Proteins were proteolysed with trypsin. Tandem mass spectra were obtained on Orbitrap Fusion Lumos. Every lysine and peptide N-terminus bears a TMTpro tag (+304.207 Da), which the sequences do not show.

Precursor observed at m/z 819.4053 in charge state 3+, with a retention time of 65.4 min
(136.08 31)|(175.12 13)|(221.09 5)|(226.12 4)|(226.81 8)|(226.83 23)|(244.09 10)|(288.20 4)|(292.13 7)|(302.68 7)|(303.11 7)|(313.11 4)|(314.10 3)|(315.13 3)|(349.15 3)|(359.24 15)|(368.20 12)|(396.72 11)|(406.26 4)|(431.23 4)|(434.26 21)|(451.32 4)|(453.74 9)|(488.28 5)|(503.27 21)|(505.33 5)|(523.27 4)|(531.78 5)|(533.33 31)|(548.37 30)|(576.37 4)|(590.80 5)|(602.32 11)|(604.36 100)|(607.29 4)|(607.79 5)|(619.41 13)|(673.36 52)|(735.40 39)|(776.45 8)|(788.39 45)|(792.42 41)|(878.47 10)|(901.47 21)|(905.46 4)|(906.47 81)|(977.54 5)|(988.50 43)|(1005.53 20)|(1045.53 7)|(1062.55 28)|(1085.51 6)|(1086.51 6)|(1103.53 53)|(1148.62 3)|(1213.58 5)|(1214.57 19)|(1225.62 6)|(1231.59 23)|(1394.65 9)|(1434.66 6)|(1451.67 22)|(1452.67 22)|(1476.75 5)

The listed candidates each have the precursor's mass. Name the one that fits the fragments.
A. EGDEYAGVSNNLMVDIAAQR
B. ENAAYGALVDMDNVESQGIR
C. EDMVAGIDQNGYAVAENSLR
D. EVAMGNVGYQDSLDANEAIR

Answer: D
Tally of matched b and y ions: 3 for A, 3 for B, 4 for C and 22 for D.

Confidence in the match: 99%
Fragment matches: Imm-Y (136.08) | y1 (175.12) | internal GY (221.09) | internal QD (244.09) | y2 (288.20) | internal YQ (292.13) | internal MGN (303.11) | internal ANE (315.13) | internal GYQ (349.15) | y3 (359.24) | a1 (406.26) | b1 (434.26) | y4 (488.28) | a2 (505.33) | b2 (533.33) | a3 (576.37) | y5 (602.32) | b3 (604.36) | y11-H2O++ (607.29) | y11-H2O++ isotope (607.79) | y6 (673.36) | b4 (735.40) | y7 (788.39) | b5 (792.42) | a6 (878.47) | y8 (901.47) | b6 (906.47) | a7 (977.54) | y9 (988.50) | b7 (1005.53) | b8-NH3 (1045.53) | b8 (1062.55) | y10-H2O (1085.51) | y10-NH3 (1086.51) | y10 (1103.53) | y11-H2O (1213.58) | y11-NH3 (1214.57) | b9 (1225.62) | y11 (1231.59) | y12 (1394.65) | y13 (1451.67) | y13 isotope (1452.67)